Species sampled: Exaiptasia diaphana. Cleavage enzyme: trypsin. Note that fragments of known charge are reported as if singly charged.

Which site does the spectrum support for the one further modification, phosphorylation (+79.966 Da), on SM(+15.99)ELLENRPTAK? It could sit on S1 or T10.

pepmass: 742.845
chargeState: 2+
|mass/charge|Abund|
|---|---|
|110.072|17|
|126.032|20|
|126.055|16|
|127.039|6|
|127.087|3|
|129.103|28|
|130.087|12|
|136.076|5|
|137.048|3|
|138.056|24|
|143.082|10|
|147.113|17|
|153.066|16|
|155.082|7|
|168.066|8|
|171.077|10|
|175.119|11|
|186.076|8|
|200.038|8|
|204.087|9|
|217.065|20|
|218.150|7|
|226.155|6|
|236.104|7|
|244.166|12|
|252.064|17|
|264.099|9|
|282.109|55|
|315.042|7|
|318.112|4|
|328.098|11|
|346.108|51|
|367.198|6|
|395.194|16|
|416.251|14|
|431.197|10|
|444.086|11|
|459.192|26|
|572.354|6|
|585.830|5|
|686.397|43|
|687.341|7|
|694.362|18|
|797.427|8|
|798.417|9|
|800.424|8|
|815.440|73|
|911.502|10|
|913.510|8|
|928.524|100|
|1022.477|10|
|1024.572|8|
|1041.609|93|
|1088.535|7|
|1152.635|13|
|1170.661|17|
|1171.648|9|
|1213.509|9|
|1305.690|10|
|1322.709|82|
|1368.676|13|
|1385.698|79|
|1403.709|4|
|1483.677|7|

A modification at S1 accounts for y7+ at 815.440, y8+ at 928.524 and y9+ at 1041.609, whereas one at T10 does not. The modification is located at S1, i.e. S(+79.97)M(+15.99)ELLENRPTAK.

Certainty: confident, 99%
Peak annotations: 129.103 y1-H2O+ | 130.087 y1-NH3+ | 147.113 y1+ | 217.065 b2-H3PO4+ | 218.150 y2+ | 315.042 b2+ | 346.108 b3-H3PO4+ | 416.251 y4+ | 444.086 b3+ | 459.192 b4-H3PO4+ | 572.354 y5+ | 585.830 y10++ | 686.397 y6+ | 797.427 y7-H2O+ | 798.417 y7-NH3+ | 815.440 y7+ | 911.502 y8-NH3+ | 928.524 y8+ | 1041.609 y9+ | 1152.635 y10-H2O+ | 1170.661 y10+